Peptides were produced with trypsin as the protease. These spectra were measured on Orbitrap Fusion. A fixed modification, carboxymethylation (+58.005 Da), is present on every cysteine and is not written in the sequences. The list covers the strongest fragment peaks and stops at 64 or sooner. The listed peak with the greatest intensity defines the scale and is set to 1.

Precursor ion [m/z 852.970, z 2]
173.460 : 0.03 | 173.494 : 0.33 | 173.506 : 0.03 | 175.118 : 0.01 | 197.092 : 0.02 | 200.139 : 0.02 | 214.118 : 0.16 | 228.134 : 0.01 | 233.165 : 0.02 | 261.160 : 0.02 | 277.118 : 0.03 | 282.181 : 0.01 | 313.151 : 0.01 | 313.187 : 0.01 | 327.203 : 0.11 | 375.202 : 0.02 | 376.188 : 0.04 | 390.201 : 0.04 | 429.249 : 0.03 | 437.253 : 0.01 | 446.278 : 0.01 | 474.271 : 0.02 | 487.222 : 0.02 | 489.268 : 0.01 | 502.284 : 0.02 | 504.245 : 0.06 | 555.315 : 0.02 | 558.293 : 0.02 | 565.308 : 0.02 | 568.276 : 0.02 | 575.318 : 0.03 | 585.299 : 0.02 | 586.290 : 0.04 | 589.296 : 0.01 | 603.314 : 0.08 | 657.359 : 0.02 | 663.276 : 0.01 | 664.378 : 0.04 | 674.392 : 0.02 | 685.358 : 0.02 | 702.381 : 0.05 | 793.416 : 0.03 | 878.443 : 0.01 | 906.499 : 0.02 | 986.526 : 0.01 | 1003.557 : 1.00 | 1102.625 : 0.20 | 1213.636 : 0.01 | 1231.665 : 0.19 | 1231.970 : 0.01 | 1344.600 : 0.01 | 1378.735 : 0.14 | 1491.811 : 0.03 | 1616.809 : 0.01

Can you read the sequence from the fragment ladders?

In neutral form, the 2+ precursor at m/z 852.970 has a mass of 1703.925 Da.

y series | from C-terminus | start H2O + H+ (19.018):
y1 175.118: +156.100 = R
y3 437.253: +262.135 = a gap (could be V + Y, in either order)
y4 565.308: +128.055 = Q
y5 664.378: +99.070 = V
y6 793.416: +129.038 = E
y7 906.499: +113.083 = L/I
y8 1003.557: +97.058 = P
y9 1102.625: +99.068 = V
y10 1231.665: +129.040 = E
y11 1378.735: +147.070 = F
y12 1491.811: +113.076 = L/I
Spacing between the final y ion and MH+: 213.12 = a gap (could be G + R, or N + V, in either order)

b ladder, starting at 1.007 for a proton, read from the N-terminus:
b2 214.118: +213.111 = a gap (could be G + R, or N + V, in either order)
b3 327.203: +113.085 = L/I
b4 474.271: +147.068 = F
b5 603.314: +129.043 = E
b6 702.381: +99.067 = V

What the steps support is [213.111]LFEVPLEVQ[262.135]R; they leave the rest open. Any L could be I.

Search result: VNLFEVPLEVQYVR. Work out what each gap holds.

Gap 213.111 -> VN (213.111)
Gap 262.135 -> YV (262.132)
Whole peptide: calculated 1703.925 Da, measured 1703.925.

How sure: 0.99
Interpreted peaks: y1 (175.118), b2-NH3 (197.092), internal NL-CO (200.139), b2 (214.118), internal NL (228.134), internal LF-CO (233.165), internal LF (261.160), internal FE (277.118), b3 (327.203), internal NLF (375.202), internal FEV (376.188), internal LFE (390.201), y3 (437.253), a4 (446.278), b4 (474.271), internal LFEV (489.268), y8^2 (502.284), internal NLFE (504.245), y4 (565.308), a5 (575.318), b5-H2O (585.299), b5-NH3 (586.290), b5 (603.314), y5 (664.378), b6-NH3 (685.358), b6 (702.381), y6 (793.416), y7 (906.499), y8-NH3 (986.526), y8 (1003.557), y9 (1102.625), y10 (1231.665), y11 (1378.735), y12 (1491.811)